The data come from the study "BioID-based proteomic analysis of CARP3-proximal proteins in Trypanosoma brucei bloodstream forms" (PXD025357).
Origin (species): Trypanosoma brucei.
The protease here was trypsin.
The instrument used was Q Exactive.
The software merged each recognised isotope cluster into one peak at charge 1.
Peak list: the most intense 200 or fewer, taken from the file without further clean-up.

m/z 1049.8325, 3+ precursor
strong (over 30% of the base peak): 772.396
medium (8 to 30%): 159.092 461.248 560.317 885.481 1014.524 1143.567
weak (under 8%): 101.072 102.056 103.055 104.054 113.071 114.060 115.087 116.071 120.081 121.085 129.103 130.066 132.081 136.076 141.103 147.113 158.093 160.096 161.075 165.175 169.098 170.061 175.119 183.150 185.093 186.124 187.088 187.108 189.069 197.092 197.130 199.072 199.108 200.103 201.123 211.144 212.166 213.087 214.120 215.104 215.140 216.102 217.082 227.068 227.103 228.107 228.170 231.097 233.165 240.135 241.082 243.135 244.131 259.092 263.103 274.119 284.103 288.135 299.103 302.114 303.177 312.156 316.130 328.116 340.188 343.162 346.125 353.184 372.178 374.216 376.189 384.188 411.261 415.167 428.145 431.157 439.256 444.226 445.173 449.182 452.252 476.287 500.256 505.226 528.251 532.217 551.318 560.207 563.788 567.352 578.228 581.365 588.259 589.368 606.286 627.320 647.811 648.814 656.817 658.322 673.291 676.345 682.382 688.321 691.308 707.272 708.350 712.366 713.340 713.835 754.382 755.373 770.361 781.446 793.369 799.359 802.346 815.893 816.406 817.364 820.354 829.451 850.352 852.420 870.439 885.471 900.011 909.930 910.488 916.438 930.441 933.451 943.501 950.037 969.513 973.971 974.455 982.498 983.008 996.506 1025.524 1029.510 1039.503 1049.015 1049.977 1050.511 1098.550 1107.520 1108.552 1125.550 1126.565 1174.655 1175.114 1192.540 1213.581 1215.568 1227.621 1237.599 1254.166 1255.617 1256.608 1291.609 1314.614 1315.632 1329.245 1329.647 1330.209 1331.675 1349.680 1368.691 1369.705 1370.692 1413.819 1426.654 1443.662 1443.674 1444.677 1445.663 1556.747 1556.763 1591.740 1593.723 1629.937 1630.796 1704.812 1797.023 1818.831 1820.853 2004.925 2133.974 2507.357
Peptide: GMPEIVKDVEDTELFDWEEIPDVSAQR, firm
Mods: none
Molecular formula: C138H211N33O49S
Theoretical neutral mass: 3146.4754 Da
Mass error: +0.1 ppm
Matched intensity: 77%
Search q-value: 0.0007
Measured neutral mass: 3146.476 Da
Order not shown by the fragments: G1-M2, P3-E4, K7-D8, P21-D22
Explained peaks: 101.072 [immonium Q], 102.056 [immonium E], 104.054 [immonium M], 120.081 [immonium F], 121.085 [immonium F+i], 158.093 [y1-NH3], 159.092 [immonium W], 160.096 [immonium W+i], 161.075 [a2], 169.098 [internal-VS-H2O], 175.119 [y1], 183.150 [internal-IP-CO], 185.093 [internal-PD-CO], 187.108 [internal-VS], 189.069 [b2], 199.072 [internal-DT-H2O], 199.108 [internal-PE-CO], 200.103 [internal-AQ], 211.144 [internal-IP], 213.087 [internal-PD], 215.104 [internal-DV], 215.140 [internal-EI-CO], 217.082 [internal-DT], 227.103 [internal-PE], 228.107 [internal-PE+i], 228.170 [internal-VK], 231.097 [internal-TE], 241.082 [internal-EE-H2O], 243.135 [internal-EI], 244.131 [internal-KD], 259.092 [internal-EE], 263.103 [internal-FD], 274.119 [internal-DW-CO], 288.135 [internal-WE-CO], 302.114 [internal-DW], 303.177 [y2], 312.156 [internal-PDV], 316.130 [internal-WE], 328.116 [internal-EDT-H2O], 340.188 [internal-PEI], 346.125 [internal-EDT], 372.178 [internal-EEI], 374.216 [y3], 376.189 [internal-LFD], 415.167 [b4], 431.157 [internal-DWE], 439.256 [internal-PEIV], 444.226 [y4-NH3], 445.173 [internal-WEE], 449.182 [internal-FDW], 461.248 [y4], 500.256 [a5], 528.251 [b5], 560.317 [y5], 567.352 [internal-PEIVK], 578.228 [internal-FDWE], 627.320 [b6], 648.814 [b12-H2O^2], 656.817 [y11-NH3^2], 658.322 [y6-NH3], 682.382 [internal-PEIVKD], 713.340 [b13-H2O^2], 754.382 [y7-H2O], 755.373 [y7-NH3], 770.361 [b14-NH3^2], 772.396 [y7], 852.420 [b15^2], 870.439 [b8], 885.481 [y8], 909.930 [b16^2], 969.513 [b9], 996.506 [y9-H2O], 1014.524 [y9], 1098.550 [b10], 1125.550 [y10-H2O], 1143.567 [y10], 1213.581 [b11], 1314.614 [b12], 1329.647 [y11], 1426.654 [b13-NH3], 1443.662 [b13], 1444.677 [y12], 1556.747 [b14], 1591.740 [y13], 1704.812 [y14], 1818.831 [b16], 2004.925 [b17], 2133.974 [b18]